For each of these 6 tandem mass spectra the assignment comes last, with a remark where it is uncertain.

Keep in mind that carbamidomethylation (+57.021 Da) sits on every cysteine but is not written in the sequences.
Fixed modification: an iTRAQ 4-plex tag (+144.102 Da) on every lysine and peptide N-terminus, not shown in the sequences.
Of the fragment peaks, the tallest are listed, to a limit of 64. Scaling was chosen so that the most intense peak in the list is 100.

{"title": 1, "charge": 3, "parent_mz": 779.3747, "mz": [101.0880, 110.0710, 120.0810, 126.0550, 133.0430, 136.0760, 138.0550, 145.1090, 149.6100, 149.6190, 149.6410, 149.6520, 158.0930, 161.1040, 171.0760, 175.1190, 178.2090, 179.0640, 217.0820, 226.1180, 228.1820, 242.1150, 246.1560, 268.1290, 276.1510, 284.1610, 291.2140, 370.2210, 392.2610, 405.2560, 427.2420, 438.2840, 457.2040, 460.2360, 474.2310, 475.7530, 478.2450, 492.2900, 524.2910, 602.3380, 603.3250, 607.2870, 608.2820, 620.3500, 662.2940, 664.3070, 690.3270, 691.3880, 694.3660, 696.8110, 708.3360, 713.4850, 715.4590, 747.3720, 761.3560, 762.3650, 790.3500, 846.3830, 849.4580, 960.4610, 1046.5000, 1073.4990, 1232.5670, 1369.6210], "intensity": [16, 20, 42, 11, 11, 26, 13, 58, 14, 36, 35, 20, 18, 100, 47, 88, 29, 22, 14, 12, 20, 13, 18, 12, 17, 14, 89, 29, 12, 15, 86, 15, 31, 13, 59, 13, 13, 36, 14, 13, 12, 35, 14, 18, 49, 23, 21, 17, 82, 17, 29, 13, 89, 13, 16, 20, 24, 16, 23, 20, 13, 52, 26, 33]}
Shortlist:
1. GPAGPP[Oxidation]GPP[Oxidation]GASGSP[Oxidation]GLQGMP[Oxidation]GER [0.35]
2. other [0.65]
Measured neutral mass: 2335.102 Da
Identified fragments:
whole tag	145.1090
y1-NH3	158.0930
y1	175.1190
internal-PAG	226.1180
internal-P[Oxidation]GA	242.1150
internal-GPP[Oxidation]	268.1290
internal-P[Oxidation]GL	284.1610
b3	370.2210
b4	427.2420
y4-NH3	457.2040
y4	474.2310
b5	524.2910
y6	662.2940
b7	694.3660
y7	790.3500
y9	960.4610
y10	1073.4990

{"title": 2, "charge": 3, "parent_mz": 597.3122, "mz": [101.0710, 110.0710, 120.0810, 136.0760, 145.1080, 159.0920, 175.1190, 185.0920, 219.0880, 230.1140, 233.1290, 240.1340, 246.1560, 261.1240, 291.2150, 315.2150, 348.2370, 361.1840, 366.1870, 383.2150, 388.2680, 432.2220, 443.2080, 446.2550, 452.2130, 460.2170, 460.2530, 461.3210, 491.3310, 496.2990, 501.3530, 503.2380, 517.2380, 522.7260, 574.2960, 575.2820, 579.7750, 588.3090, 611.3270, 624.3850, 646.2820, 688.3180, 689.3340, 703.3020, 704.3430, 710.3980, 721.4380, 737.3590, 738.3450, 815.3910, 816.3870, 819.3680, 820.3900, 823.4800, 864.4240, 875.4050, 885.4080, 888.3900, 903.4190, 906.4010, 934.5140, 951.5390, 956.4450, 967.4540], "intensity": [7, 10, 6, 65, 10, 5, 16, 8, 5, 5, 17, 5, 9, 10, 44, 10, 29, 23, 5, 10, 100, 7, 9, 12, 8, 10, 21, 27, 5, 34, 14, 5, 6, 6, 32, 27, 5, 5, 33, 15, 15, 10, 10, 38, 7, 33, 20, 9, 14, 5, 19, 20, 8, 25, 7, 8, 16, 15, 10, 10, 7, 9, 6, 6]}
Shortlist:
1. TDVN[Deamidated]YTQLVDLHAR [0.90]
Modifications: deamidation on N4
Chemical formula: C75[13C]3H124N21[15N]O26
Share of listed intensity explained: 36%
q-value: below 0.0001
Measured neutral mass: 1788.915 Da
Identified fragments:
immonium Q	101.0710
immonium H	110.0710
immonium Y	136.0760
whole tag	145.1080
y1	175.1190
b1	246.1560
b2	361.1840
y3-NH3	366.1870
y3	383.2150
b3	460.2530
y4	496.2990
b4	575.2820
y5	611.3270
y6	710.3980
b5	738.3450
y7	823.4800
y8-NH3	934.5140
y8	951.5390
b7	967.4540

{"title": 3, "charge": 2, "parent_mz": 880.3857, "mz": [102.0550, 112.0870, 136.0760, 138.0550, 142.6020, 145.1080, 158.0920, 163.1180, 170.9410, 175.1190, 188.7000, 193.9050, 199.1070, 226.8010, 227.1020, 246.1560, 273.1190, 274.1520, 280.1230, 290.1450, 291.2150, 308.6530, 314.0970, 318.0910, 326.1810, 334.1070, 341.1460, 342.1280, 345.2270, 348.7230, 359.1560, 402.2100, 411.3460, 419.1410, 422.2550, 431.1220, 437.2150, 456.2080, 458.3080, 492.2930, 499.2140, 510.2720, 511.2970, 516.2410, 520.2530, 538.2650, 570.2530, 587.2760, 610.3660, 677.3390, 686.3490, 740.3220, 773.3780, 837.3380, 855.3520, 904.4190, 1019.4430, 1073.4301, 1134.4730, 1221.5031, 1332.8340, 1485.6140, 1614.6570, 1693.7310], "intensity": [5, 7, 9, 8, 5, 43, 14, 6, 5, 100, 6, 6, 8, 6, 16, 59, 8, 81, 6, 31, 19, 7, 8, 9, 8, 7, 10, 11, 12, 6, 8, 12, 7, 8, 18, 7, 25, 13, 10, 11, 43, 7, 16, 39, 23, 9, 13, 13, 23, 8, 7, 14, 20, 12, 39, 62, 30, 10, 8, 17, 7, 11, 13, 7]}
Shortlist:
1. EYTSDDMSVAPEDR as its M+1 isotope [0.99]
Modifications: only the fixed ones
Chemical formula: C69[13C]3H111N18[15N]O30S
Share of listed intensity explained: 75%
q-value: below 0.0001
Protein match: Brefeldin A-inhibited guanine nucleotide-exchange protein 1 (Arfgef1, G3X9K3)
Protein positions: 1360-1373
Measured neutral mass: 1758.757 Da (M+1 peak)
Identified fragments:
immonium E	102.0550
immonium R-NH3	112.0870
immonium Y	136.0760
whole tag	145.1080
y1-NH3	158.0920
y1	175.1190
internal-PE-CO	199.1070
internal-PE	227.1020
a1	246.1560
y2-NH3	273.1190
b1	274.1520
y2	290.1450
internal-SDD	318.0910
internal-DMS	334.1070
internal-PED	342.1280
internal-TSDD	419.1410
b2	437.2150
y4-NH3	499.2140
a3	510.2720
y4	516.2410
b3-H2O	520.2530
b3	538.2650
y5-NH3	570.2530
y5	587.2760
y6	686.3490
b5	740.3220
y7	773.3780
b6-H2O	837.3380
b6	855.3520
y8	904.4190
y9	1019.4430
b8	1073.4301
y10	1134.4730
y11	1221.5031
y13	1485.6140

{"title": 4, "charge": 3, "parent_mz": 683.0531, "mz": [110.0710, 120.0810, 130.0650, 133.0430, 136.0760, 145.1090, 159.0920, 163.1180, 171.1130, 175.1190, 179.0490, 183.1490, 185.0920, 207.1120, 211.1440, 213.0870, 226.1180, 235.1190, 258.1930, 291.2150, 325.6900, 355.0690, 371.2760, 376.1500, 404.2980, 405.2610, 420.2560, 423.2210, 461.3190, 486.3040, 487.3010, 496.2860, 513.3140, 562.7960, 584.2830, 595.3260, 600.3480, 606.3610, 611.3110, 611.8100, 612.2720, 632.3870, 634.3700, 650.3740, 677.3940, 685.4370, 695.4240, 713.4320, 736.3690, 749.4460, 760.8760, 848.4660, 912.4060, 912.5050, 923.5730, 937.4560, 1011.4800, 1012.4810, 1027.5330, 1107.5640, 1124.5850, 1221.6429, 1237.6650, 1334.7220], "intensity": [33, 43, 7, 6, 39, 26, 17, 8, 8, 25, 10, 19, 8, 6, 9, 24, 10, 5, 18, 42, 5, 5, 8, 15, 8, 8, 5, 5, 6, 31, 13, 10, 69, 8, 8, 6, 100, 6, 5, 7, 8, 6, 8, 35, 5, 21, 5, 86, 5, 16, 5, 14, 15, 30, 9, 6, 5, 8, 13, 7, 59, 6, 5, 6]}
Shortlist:
1. LLN[Deamidated]NLPLPDYVHPQLR [0.95]
Modifications: deamidation on N3
Chemical formula: C92[13C]3H151N24[15N]O25
Share of listed intensity explained: 71%
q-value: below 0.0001
Protein match: Armadillo repeat-containing protein 12 (Armc12, Q80X86)
Protein positions: 173-188
Measured neutral mass: 2046.137 Da
Identified fragments:
immonium H	110.0710
immonium Y	136.0760
whole tag	145.1090
y1	175.1190
internal-LP-CO	183.1490
internal-PD-CO	185.0920
internal-LP	211.1440
internal-PD	213.0870
internal-PQ	226.1180
internal-HP	235.1190
b1	258.1930
y5^2	325.6900
b2	371.2760
internal-PDY	376.1500
internal-PLPD	423.2210
b3	486.3040
y4-NH3	496.2860
y4	513.3140
y9^2	562.7960
b4	600.3480
y5	650.3740
a5	685.4370
b5-H2O	695.4240
b5	713.4320
y6	749.4460
y7	912.5050
b7	923.5730
y8	1027.5330
y9-NH3	1107.5640
y9	1124.5850
y10	1237.6650
y11	1334.7220

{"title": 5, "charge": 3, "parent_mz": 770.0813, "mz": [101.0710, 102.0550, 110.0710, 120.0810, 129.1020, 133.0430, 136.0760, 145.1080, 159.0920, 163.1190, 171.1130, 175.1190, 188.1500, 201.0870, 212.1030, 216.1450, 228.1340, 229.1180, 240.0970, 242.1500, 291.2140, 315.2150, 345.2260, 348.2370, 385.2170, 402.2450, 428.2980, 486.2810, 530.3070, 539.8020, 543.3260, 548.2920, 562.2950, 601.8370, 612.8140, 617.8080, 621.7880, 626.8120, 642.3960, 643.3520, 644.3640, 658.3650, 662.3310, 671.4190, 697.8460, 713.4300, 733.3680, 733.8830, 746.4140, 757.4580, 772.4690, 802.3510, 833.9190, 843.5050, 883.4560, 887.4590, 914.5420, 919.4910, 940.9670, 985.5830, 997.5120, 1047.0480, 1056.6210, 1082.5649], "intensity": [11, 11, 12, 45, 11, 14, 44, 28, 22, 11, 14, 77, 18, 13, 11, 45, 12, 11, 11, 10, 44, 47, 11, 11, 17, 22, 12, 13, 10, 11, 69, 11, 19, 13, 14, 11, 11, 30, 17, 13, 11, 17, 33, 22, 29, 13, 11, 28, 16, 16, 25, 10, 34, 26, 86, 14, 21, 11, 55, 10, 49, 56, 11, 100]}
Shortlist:
1. AVLDVAETGTEAAAATGVIGGIR + a sodium ion in place of a proton (+21.982 Da) (site open) [0.90]
Protein match: Serine protease inhibitor A3K (Serpina3k, P07759)
Protein positions: 361-383
Measured neutral mass: 2307.222 Da
Identified fragments:
immonium E	102.0550
whole tag	145.1080
internal-VA	171.1130
y1	175.1190
a1	188.1500
internal-AE	201.0870
b1	216.1450
internal-IGG	228.1340
internal-LD	229.1180
b2	315.2150
y3	345.2260
y4-NH3	385.2170
y4	402.2450
b3	428.2980
b4	543.3260
b5	642.3960
y7	671.4190
b6	713.4300
y16^2	733.8830
y8	772.4690
y18^2	833.9190
y9	843.5050
y19^2	883.4560
y10	914.5420
y20^2	940.9670
y11	985.5830
y21^2	997.5120
y22^2	1047.0480
y12	1056.6210

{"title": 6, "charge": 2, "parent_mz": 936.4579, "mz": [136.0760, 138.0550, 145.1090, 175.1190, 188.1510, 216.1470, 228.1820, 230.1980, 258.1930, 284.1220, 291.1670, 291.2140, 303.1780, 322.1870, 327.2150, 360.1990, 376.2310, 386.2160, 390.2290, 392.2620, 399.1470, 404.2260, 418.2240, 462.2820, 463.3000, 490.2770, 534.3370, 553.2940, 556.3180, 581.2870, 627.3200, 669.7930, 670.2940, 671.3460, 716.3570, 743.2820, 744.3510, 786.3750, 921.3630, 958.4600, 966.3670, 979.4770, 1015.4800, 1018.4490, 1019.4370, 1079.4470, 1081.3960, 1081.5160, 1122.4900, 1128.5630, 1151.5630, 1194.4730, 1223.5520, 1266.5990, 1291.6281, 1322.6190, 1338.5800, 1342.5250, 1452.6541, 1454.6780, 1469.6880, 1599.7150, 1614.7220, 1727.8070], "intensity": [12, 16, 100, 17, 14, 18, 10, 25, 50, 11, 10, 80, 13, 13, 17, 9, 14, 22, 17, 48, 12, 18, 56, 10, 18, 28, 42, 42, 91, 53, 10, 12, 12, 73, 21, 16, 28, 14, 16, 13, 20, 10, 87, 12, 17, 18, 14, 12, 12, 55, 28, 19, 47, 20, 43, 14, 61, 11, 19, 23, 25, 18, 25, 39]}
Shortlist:
1. LCYYIGATDDAATK, carrying a sodium ion in place of a proton (+21.982 Da) at an undetermined site [0.90]
Protein match: Mesencephalic astrocyte-derived neurotrophic factor (Manf, Q9CXI5)
Protein positions: 71-84
Measured neutral mass: 1870.901 Da
Identified fragments:
immonium Y	136.0760
whole tag	145.1090
a1	230.1980
b1	258.1930
y1	291.2140
a2	390.2290
y2	392.2620
b2	418.2240
y3	463.3000
y4	534.3370
a3	553.2940
b3	581.2870
a4	716.3570
b4	744.3510
y6	786.3750
y8	958.4600
y9	1015.4800
y10	1128.5630
b9	1223.5520
y11	1291.6281
b10	1338.5800
y12	1454.6780
y13	1614.7220

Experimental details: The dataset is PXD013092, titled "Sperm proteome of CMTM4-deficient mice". Biological source: Mus musculus. The sample: material: sperm; itraq mix: Cmtm4 knockout and wild type. Digestion enzyme: trypsin. Instrument | Q Exactive.